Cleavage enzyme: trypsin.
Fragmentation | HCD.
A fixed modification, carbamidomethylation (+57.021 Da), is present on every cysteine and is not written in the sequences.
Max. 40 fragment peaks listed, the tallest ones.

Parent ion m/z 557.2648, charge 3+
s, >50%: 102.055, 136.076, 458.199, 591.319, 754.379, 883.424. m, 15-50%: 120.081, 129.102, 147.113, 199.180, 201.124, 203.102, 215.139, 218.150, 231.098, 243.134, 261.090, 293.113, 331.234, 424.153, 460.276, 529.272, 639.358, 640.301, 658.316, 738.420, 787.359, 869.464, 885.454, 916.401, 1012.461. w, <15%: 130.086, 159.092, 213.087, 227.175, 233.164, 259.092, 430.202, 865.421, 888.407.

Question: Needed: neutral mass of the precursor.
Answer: 1668.773 Da, from (m/z − 1.00728) × 3.

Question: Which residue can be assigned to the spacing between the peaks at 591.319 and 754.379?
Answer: The match is tyrosine (Y): gap 163.060, residue mass 163.063.

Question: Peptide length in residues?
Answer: The peptide has 14 residues.

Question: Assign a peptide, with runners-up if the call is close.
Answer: GRDEVTEEYMELAK
Confidence: 0.99

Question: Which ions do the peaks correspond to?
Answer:
102.055: E immonium
129.102: y1-H2O
130.086: y1-NH3
136.076: Y immonium
147.113: y1
201.124: y2-NH3
203.102: internal-TE-CO
213.087: internal-TE-H2O
215.139: internal-EL-CO
218.150: y2
231.098: internal-TE
243.134: internal-EL
259.092: internal-EE
261.090: internal-ME
293.113: internal-EY
331.234: y3
424.153: internal-EYM
430.202: a4
458.199: b4
460.276: y4
591.319: y5
640.301: b6-H2O
658.316: b6
754.379: y6
787.359: b7
865.421: y7-H2O
883.424: y7
888.407: a8
916.401: b8
1012.461: y8

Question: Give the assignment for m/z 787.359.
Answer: The signal at m/z 787.359 corresponds to b7, namely the first 7 residues (GRDEVTE), charge 1+.

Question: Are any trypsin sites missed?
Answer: 1 altogether: after R2.

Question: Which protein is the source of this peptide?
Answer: Histone-lysine N-methyltransferase SETD1B (SETD1B, Q9UPS6), residues 1624 to 1637.

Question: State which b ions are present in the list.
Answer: b4, b6, b7 and b8.